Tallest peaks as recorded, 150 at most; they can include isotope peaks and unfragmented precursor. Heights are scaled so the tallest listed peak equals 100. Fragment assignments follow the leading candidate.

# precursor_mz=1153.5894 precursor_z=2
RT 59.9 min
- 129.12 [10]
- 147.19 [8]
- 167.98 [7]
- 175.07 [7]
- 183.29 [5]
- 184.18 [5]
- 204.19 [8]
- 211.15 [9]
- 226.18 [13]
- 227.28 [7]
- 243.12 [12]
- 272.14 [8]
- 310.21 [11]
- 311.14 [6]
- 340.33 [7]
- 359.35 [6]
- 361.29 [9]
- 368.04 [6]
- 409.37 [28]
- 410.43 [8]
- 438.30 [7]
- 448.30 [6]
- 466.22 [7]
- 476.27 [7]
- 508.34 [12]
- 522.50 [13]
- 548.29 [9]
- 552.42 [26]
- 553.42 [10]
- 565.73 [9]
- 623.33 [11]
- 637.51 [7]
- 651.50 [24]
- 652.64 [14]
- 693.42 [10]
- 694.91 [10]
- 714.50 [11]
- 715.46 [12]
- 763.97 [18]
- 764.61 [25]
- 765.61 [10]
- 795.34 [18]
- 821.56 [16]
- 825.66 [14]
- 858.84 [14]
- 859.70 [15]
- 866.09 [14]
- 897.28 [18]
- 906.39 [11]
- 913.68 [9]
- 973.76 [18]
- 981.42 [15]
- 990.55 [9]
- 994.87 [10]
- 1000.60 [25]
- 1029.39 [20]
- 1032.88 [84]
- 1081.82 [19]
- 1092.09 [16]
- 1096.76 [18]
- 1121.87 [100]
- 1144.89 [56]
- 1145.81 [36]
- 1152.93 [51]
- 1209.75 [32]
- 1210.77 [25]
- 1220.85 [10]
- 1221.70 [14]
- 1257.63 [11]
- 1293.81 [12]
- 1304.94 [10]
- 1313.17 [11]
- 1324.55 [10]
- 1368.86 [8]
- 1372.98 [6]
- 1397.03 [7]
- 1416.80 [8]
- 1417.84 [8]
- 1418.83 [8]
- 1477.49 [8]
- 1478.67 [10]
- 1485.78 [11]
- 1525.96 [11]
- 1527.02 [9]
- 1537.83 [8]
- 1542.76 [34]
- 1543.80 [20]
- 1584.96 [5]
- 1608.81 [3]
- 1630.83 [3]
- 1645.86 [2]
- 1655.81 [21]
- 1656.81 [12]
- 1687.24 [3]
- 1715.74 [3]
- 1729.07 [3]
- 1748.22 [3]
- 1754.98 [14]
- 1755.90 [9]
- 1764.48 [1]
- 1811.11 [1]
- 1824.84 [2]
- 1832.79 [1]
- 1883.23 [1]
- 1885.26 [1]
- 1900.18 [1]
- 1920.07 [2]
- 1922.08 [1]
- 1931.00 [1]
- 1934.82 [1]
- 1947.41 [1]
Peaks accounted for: 129.12 (y1-H2O), 147.19 (y1), 226.18 (b2-NH3), 243.12 (b2), 340.33 (b3), 361.29 (y3), 508.34 (y4), 552.42 (b5), 553.42 (b5 isotope), 651.50 (b6), 693.42 (y6), 764.61 (b7), 765.61 (b7 isotope), 821.56 (b8), 973.76 (b19++), 1032.88 (y20++), 1096.76 (y21++), 1144.89 (prec-H2O++), 1485.78 (y14), 1542.76 (y15), 1543.80 (y15 isotope), 1655.81 (y16), 1656.81 (y16 isotope), 1754.98 (y17), 1755.90 (y17 isotope)
ID: NKPLVVIGGGDSAM[+15.9949]EEANFLTK
Estimated probability: 99%
Modifications: oxidation on M14 | Chemical formula: C100H164N26O34S | Theoretical neutral mass: 2305.1624 Da | Error: +0.8 ppm | Matched intensity: 34% | Backbone bonds with an ion: 11 of 21 | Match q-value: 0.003

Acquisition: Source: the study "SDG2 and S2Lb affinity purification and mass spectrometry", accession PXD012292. Sample: Arabidopsis thaliana. The sample: material: seedlings; time: 10 days old. The enzyme used for digestion was trypsin. MS/MS acquired on Orbitrap Fusion. Low-resolution MS/MS; allow 0.5 m/z on fragment masses.